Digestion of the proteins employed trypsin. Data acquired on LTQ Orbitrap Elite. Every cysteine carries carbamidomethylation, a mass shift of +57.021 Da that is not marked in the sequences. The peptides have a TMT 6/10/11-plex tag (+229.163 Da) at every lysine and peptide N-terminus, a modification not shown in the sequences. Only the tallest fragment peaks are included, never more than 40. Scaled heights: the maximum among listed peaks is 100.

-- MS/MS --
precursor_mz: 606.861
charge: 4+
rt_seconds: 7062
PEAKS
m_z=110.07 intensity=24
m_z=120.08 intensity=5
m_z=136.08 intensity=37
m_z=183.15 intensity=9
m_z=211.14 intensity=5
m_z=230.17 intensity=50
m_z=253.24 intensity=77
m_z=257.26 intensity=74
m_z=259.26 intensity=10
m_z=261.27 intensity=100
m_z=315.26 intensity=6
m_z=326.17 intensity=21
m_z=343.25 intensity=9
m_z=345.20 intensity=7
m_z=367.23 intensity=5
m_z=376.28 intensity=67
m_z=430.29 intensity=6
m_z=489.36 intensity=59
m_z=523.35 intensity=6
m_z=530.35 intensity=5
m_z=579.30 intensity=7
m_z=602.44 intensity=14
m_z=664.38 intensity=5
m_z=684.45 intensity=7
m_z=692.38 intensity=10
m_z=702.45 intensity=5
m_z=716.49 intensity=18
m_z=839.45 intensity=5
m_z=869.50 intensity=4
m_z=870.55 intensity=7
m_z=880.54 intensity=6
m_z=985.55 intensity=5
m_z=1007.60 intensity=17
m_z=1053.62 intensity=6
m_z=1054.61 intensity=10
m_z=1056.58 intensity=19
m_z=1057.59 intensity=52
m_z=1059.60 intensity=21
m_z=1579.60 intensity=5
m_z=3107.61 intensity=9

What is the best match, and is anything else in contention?
DKPAHPLDVNYNLLK
Reliability: 0.99

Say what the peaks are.
- 110.07: imm. H
- 136.08: imm. Y
- 230.17: cleaved tag
- 326.17: int. PLD
- 345.20: b1
- 376.28: y1
- 489.36: y2
- 602.44: y3
- 684.45: b2-H2O
- 702.45: b2
- 716.49: y4
- 870.55: b4
- 1007.60: b5

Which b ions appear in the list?
b1, b2, b4 and b5.

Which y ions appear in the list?
y1, y2, y3 and y4.